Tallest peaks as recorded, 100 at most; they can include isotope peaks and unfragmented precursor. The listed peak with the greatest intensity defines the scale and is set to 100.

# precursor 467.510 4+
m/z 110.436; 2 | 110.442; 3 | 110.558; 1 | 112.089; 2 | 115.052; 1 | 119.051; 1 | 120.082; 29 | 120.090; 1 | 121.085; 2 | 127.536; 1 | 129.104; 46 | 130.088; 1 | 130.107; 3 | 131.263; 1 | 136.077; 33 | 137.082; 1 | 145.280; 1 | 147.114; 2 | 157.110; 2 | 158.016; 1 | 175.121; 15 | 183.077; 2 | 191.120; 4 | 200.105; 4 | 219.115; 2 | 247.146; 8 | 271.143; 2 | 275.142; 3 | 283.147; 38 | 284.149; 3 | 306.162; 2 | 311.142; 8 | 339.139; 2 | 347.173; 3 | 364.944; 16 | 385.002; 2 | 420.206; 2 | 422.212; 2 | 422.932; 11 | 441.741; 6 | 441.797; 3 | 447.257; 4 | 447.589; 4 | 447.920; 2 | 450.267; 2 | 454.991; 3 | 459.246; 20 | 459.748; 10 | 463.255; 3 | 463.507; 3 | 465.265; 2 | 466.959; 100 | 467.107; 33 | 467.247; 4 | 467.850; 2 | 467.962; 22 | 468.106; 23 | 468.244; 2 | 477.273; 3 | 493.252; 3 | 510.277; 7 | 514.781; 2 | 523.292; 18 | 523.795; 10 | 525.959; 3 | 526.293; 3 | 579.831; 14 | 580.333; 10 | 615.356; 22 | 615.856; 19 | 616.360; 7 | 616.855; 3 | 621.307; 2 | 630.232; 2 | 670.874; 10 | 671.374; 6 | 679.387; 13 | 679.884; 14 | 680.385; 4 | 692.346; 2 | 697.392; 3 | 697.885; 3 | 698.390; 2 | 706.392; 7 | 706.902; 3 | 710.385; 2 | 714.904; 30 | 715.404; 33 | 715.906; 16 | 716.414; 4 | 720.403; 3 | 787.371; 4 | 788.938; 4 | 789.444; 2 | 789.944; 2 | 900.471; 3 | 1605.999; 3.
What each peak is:
- 112.089: imm. R-NH3
- 120.082: imm. F
- 121.085: imm. F isotope
- 136.077: imm. Y
- 137.082: imm. Y isotope
- 157.110: y1-H2O
- 175.121: y1
- 191.120: internal FA-CO
- 200.105: internal AQ
- 219.115: internal FA
- 271.143: internal AQA
- 275.142: b2-NH3
- 283.147: internal YF-CO
- 284.149: internal YF-CO isotope
- 306.162: y2
- 311.142: internal YF
- 347.173: internal FAQ
- 420.206: y3
- 422.212: b3-NH3
- 459.246: y7^2
- 459.748: y7^2 isotope
- 463.255: prec-NH3^4
- 463.507: prec-NH3^4 isotope
- 493.252: b4-NH3
- 510.277: b4
- 514.781: y8-NH3^2
- 523.292: y8^2
- 523.795: y8^2 isotope
- 525.959: y13^3
- 526.293: y13^3 isotope
- 579.831: y9^2
- 580.333: y9^2 isotope
- 615.356: y10^2
- 615.856: y10^2 isotope
- 616.360: y10^2 2nd isotope
- 621.307: b5-NH3
- 670.874: y11-NH3^2
- 671.374: y11-NH3^2 isotope
- 679.387: y11^2
- 679.884: y11^2 isotope
- 680.385: y11^2 2nd isotope
- 692.346: b6-NH3
- 706.392: y12-NH3^2
- 714.904: y12^2
- 715.404: b12-H2O^2
- 715.906: b12-H2O^2 isotope
- 716.414: b12-H2O^2 2nd isotope
- 787.371: y6-NH3
- 900.471: y7-NH3
Potential peptides:
1) KYFAQALKLNNRNMR (prob. 90%)
Modified residues: none
Calculated mass: 1866.0047 Da
Bonds covered: 10 of 14
Protein match: ER membrane protein complex subunit 2 (EMC2, Q15006)
Protein's organism: Homo sapiens
Neutral mass: 1866.011 Da
Stretches of unproven order: K1-Y2, L9-R12

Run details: Sample origin: Homo sapiens. Proteins were digested with trypsin. Fragment ions were generated by HCD.